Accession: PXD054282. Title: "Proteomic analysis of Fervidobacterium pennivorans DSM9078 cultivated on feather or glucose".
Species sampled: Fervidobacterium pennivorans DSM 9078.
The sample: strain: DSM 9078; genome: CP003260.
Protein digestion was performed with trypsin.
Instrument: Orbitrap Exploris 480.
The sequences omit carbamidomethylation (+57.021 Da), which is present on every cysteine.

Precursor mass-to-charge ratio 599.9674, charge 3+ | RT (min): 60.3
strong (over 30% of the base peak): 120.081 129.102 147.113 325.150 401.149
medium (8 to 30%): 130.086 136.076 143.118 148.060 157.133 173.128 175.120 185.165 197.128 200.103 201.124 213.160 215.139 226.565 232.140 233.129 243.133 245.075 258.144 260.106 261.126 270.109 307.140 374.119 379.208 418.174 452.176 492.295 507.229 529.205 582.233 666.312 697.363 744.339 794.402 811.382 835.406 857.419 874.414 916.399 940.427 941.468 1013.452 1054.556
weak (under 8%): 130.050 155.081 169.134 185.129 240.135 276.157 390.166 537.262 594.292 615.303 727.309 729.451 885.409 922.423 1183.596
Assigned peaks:
147.113: y1+
276.157: y2+
537.262: y4+
666.312: y5+
794.402: y6+
941.468: y7+
1054.556: y8+
1183.596: y9+
835.406: y13++
615.303: b5+
744.339: b6+
857.419: b7+
129.102: y1-H2O+
130.086: y1-NH3+
258.144: y2-H2O+
325.150: y5-NH3++
727.309: b6-NH3+
594.292: precursor-NH3+++
374.119: int. DEE
120.081: imm. F
Sequences that fit:
#1 KDEELEIFKENFEK: 0.99
Chemical formula: C81H124N18O28 | Error: -1.6 ppm | Intensity explained: 45% | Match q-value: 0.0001 | Source protein: Flagellar protein FlaG (Ferpe_0200, H9UA08) | Neutral mass: 1796.880 Da